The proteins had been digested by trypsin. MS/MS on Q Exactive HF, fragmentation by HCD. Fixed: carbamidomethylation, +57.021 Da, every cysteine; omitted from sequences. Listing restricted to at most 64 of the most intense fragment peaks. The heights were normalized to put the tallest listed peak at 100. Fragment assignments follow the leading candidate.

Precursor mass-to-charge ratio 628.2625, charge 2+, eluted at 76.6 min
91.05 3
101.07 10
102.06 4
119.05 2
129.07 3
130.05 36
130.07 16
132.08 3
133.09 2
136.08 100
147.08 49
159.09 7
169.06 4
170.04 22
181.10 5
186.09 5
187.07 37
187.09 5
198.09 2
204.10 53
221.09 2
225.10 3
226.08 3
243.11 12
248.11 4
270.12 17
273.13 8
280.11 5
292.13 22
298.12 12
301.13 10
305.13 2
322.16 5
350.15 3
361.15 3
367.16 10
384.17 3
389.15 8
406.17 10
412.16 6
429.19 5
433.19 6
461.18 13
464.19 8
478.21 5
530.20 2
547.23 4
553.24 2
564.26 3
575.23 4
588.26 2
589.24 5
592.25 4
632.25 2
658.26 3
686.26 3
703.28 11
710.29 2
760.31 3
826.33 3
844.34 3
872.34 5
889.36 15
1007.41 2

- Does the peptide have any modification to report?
  Yes, the peptide bears cyclisation to pyroglutamate on the N-terminus.

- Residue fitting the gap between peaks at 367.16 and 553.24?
  The observed gap, 186.08, agrees with the residue mass of tryptophan (W), 186.08.

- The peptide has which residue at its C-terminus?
  Residue: glutamine (Q).

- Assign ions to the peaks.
  y1 +Q at 147.08, y2 +G at 204.10, y3 +Y at 367.16, y4 +W at 553.24, b2 +(-17.03)-QW at 298.12, b3 +Y at 461.18, b4 +Q at 589.24, b5 +N at 703.28, b6 +W at 889.36, y1-H2O at 129.07, y1-NH3 at 130.05, y2-H2O at 186.09, y2-NH3 at 187.07, b2-H2O at 280.11, b5-NH3 at 686.26, b6-NH3 at 872.34, a2 at 270.12, a3 at 433.19, YG internal at 221.09, QN internal at 243.11, NW-CO internal at 273.13, YQ internal at 292.13, NW internal at 301.13, WY-CO internal at 322.16, WY internal at 350.15, YQN internal at 406.17, QNW internal at 429.19, NWY internal at 464.19, WYQ internal at 478.21, WYQN internal at 592.25, imm Q at 101.07, imm Y at 136.08, imm W at 159.09

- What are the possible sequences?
  (-17.03)-QWYQNWYGQ, 0.99

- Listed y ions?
  y1, y2, y3 and y4.